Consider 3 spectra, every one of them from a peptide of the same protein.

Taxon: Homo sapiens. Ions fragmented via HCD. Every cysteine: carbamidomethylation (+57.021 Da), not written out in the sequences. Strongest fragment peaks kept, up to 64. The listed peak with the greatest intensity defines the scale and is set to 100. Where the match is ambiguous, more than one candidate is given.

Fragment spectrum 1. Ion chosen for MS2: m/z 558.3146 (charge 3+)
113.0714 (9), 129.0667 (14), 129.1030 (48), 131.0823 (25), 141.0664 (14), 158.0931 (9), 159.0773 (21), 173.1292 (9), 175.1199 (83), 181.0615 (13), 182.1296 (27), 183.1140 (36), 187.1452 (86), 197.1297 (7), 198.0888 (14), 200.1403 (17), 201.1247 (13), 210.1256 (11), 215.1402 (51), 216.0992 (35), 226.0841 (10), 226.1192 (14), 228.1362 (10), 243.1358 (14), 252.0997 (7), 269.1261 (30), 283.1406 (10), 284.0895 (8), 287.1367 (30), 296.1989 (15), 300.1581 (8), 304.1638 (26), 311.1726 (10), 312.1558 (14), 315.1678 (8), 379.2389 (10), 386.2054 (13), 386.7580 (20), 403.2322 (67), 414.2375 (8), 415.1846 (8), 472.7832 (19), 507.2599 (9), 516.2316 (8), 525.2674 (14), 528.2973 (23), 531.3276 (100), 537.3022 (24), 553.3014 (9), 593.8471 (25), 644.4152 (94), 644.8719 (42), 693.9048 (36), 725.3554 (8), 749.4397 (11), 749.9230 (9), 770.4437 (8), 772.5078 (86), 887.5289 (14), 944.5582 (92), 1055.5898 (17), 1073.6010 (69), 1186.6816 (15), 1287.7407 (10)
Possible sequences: {"ASQVTLEGDKLKVER": "99%"}
Explained peaks:
113.0714 9 none
129.0667 14 none
129.1030 48 none
131.0823 25 a2
141.0664 14 b2-H2O
158.0931 9 y1-NH3
159.0773 21 b2
173.1292 9 int(VT-CO)
175.1199 83 y1
181.0615 13 none
182.1296 27 none
183.1140 36 int(VT-H2O)
187.1452 86 int(TL-CO)
197.1297 7 int(TL-H2O)
198.0888 14 int(SQ-H2O)
200.1403 17 int(QV-CO)
201.1247 13 int(VT)
210.1256 11 none
215.1402 51 int(TL)
216.0992 35 int(SQ)
226.0841 10 none
226.1192 14 none
228.1362 10 int(QV)
243.1358 14 int(LE)
252.0997 7 none
269.1261 30 b3-H2O
283.1406 10 none
284.0895 8 none
287.1367 30 b3
296.1989 15 none
300.1581 8 int(LEG)
304.1638 26 y2
311.1726 10 none
312.1558 14 none
315.1678 8 int(SQV)
379.2389 10 none
386.2054 13 b4
386.7580 20 y6++
403.2322 67 y3
414.2375 8 int(GDKL)
415.1846 8 int(LEGD)
472.7832 19 y8++
507.2599 9 none
516.2316 8 none
525.2674 14 none
528.2973 23 y9-H2O++
531.3276 100 y4
537.3022 24 y9++
553.3014 9 none
593.8471 25 y10++
644.4152 94 y5
644.8719 42 none
693.9048 36 y12++
725.3554 8 none
749.4397 11 none
749.9230 9 none
770.4437 8 none
772.5078 86 y6
887.5289 14 y7
944.5582 92 y8
1055.5898 17 y9-H2O
1073.6010 69 y9
1186.6816 15 y10
1287.7407 10 y11

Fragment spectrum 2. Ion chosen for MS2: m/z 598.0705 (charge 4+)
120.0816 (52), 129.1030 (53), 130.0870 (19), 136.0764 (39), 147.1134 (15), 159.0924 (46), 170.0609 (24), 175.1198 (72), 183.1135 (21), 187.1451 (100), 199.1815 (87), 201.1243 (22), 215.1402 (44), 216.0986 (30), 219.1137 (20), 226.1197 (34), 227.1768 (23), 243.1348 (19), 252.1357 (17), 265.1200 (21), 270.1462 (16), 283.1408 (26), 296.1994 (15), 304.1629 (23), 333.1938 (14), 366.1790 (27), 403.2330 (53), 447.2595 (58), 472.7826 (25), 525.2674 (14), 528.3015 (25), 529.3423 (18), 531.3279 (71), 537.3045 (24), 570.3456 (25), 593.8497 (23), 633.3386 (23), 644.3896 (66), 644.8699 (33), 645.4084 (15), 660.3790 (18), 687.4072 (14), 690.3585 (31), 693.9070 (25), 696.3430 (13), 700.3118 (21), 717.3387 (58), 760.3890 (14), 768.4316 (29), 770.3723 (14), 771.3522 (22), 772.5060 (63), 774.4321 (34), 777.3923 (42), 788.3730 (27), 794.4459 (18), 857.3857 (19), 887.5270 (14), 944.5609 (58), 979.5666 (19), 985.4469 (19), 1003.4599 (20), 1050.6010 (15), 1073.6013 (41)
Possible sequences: {"WPQGTFASQVTLEGDKLKVER": "99%"}
Explained peaks:
120.0816 52 imm(F)
129.1030 53 none
130.0870 19 none
136.0764 39 none
147.1134 15 none
159.0924 46 imm(W)
170.0609 24 none
175.1198 72 y1
183.1135 21 int(VT-H2O)
187.1451 100 int(TL-CO)
199.1815 87 none
201.1243 22 int(VT)
215.1402 44 int(TL)
216.0986 30 int(SQ)
219.1137 20 int(FA)
226.1197 34 int(PQ)
227.1768 23 none
243.1348 19 int(LE)
252.1357 17 none
265.1200 21 none
270.1462 16 none
283.1408 26 int(PQG)
296.1994 15 none
304.1629 23 y2
333.1938 14 none
366.1790 27 none
403.2330 53 y3
447.2595 58 none
472.7826 25 y8++
525.2674 14 none
528.3015 25 y9-H2O++
529.3423 18 none
531.3279 71 y4
537.3045 24 y9++
570.3456 25 none
593.8497 23 y10++
633.3386 23 none
644.3896 66 none
644.8699 33 none
645.4084 15 none
660.3790 18 none
687.4072 14 none
690.3585 31 none
693.9070 25 y12++
696.3430 13 none
700.3118 21 b6-NH3
717.3387 58 b6
760.3890 14 none
768.4316 29 none
770.3723 14 b7-H2O
771.3522 22 b7-NH3
772.5060 63 y6
774.4321 34 none
777.3923 42 none
788.3730 27 b7
794.4459 18 none
857.3857 19 none
887.5270 14 y7
944.5609 58 y8
979.5666 19 none
985.4469 19 b9-H2O
1003.4599 20 b9
1050.6010 15 none
1073.6013 41 y9

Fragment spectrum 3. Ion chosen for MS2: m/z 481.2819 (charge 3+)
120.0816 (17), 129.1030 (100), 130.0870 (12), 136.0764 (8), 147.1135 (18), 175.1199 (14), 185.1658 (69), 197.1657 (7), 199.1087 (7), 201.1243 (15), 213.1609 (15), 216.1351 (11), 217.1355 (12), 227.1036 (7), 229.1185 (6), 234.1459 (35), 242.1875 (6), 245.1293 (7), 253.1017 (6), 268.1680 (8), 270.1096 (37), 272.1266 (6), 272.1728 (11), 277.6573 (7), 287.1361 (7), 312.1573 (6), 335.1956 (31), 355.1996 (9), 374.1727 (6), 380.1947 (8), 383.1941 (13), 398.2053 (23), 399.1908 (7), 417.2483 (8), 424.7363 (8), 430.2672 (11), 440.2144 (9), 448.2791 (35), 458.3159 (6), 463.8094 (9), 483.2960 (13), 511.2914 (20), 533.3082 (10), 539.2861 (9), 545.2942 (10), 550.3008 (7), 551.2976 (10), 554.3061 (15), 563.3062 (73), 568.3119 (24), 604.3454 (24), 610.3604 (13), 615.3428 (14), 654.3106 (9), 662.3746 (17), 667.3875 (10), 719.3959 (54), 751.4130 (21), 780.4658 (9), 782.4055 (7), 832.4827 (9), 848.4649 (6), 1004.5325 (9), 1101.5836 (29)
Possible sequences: {"VIKPGDLGVDLTSK": "99%"}
Explained peaks:
120.0816 17 none
129.1030 100 y1-H2O
130.0870 12 y1-NH3
136.0764 8 none
147.1135 18 y1
175.1199 14 none
185.1658 69 a2
197.1657 7 none
199.1087 7 none
201.1243 15 int(DL-CO)
213.1609 15 b2
216.1351 11 y2-H2O
217.1355 12 none
227.1036 7 none
229.1185 6 int(DL)
234.1459 35 y2
242.1875 6 int(IK)
245.1293 7 none
253.1017 6 none
268.1680 8 none
270.1096 37 int(PGD)
272.1266 6 int(GVD)
272.1728 11 none
277.6573 7 none
287.1361 7 none
312.1573 6 none
335.1956 31 y3
355.1996 9 none
374.1727 6 none
380.1947 8 none
383.1941 13 int(PGDL)
398.2053 23 int(KPGD)
399.1908 7 none
417.2483 8 none
424.7363 8 none
430.2672 11 y4-H2O
440.2144 9 int(PGDLG)
448.2791 35 y4
458.3159 6 none
463.8094 9 none
483.2960 13 none
511.2914 20 none
533.3082 10 none
539.2861 9 int(PGDLGV)
545.2942 10 y5-H2O
550.3008 7 none
551.2976 10 y11++
554.3061 15 none
563.3062 73 y5
568.3119 24 none
604.3454 24 none
610.3604 13 b6
615.3428 14 y12++
654.3106 9 none
662.3746 17 y6
667.3875 10 none
719.3959 54 y7
751.4130 21 none
780.4658 9 b8
782.4055 7 none
832.4827 9 y8
848.4649 6 none
1004.5325 9 y10
1101.5836 29 y11

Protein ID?
Electron transfer flavoprotein subunit beta (ETFB, P38117).

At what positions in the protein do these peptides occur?
WPQGTFASQVTLEGDKLKVER (144-164), ASQVTLEGDKLKVER (150-164), VIKPGDLGVDLTSK (208-221).

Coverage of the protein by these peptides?
35/255 residues (14%).